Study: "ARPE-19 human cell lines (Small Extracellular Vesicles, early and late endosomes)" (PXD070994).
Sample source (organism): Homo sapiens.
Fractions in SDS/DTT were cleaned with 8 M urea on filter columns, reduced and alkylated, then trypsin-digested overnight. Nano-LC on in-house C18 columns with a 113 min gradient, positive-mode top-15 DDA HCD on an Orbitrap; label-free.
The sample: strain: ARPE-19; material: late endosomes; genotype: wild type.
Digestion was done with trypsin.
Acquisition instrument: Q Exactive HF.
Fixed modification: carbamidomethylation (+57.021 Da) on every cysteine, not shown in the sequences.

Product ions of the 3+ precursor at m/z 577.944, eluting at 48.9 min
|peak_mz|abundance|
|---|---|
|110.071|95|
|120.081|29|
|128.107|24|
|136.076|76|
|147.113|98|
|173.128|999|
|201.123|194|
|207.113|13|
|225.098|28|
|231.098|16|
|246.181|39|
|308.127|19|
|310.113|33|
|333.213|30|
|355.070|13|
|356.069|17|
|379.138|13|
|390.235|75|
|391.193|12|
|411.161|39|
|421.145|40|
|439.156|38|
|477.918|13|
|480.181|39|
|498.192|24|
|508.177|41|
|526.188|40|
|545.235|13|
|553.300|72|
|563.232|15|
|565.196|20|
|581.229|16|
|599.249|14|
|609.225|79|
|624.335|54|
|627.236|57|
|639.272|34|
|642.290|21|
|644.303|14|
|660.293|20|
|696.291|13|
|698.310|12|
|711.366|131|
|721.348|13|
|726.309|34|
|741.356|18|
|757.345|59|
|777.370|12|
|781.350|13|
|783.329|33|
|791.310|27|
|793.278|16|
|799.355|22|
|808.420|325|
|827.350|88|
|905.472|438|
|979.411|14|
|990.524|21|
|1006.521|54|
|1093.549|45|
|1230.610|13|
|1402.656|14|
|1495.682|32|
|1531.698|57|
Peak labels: 173.128 [a2], 905.472 [y9], 808.420 [y8], 201.123 [b2], 711.366 [y7], 147.113 [y1], 110.071 [Imm-H], 827.350 [b8], 136.076 [Imm-Y], 390.235 [y4], 553.300 [y5], 757.345 [y15-H2O++], 1531.698 [y15], 624.335 [y6], 1006.521 [y10], 1093.549 [y11], 246.181 [y2], 439.156 [int EGDH], 639.272 [b6], 726.309 [b7], 310.113 [int GDH], 333.213 [y3], 225.098 [int HS], 799.355 [a8], 1402.656 [y14], 1230.610 [y12], 698.310 [a7]
Best match: SLEGDHSTPPSAYGSVK (confidence 99%)
Mods: none | Formula: C74H114N20O28 | Calculated monoisotopic mass: 1730.8111 Da | Intensity explained: 78% | Backbone bonds with an ion: 14 of 16 | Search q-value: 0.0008 | Measured neutral mass: 1730.810 Da